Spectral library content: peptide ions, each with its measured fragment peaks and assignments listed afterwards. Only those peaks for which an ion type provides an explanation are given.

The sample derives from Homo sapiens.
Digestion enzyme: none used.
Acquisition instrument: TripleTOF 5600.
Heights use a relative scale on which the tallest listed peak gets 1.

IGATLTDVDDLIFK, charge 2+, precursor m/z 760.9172
120.080 (0.476) "F immonium", 171.113 (0.278) "b_2", 242.149 (0.213) "b_3", 294.183 (0.211) "y_2", 325.183 (0.253) "b_4-H2O", 343.199 (0.181) "b_4", 445.152 (0.198) "int(DVDD)", 750.397 (0.249) "y_6"
849.475 (0.204) "y_7", 964.475 (0.303) "y_8", 1065.539 (1.000) "y_9", 1160.623 (0.204) "y_10-H2O", 1178.645 (0.193) "y_10", 1279.678 (0.508) "y_11", 1520.810 (0.202) "prec"
ID confidence: 99%

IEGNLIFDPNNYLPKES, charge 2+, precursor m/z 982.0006
120.081 (0.273) "F immonium", 243.131 (0.319) "b_2", 283.099 (0.253) "int(EGN-H2O)", 285.156 (0.377) "int(GNL)", 301.112 (0.522) "int(EGN)", 355.200 (0.279) "int(PKE)", 363.192 (0.314) "y_3", 386.203 (0.245) "a_4"
414.191 (0.709) "b_4", 460.237 (1.000) "y_4", 489.207 (0.424) "int(PNNY)", 527.293 (0.278) "b_5", 573.319 (0.249) "y_5", 1061.525 (0.337) "y_9", 1176.562 (0.244) "y_10", 1323.615 (0.363) "y_11"
1436.690 (0.259) "y_12"
ID confidence: 99%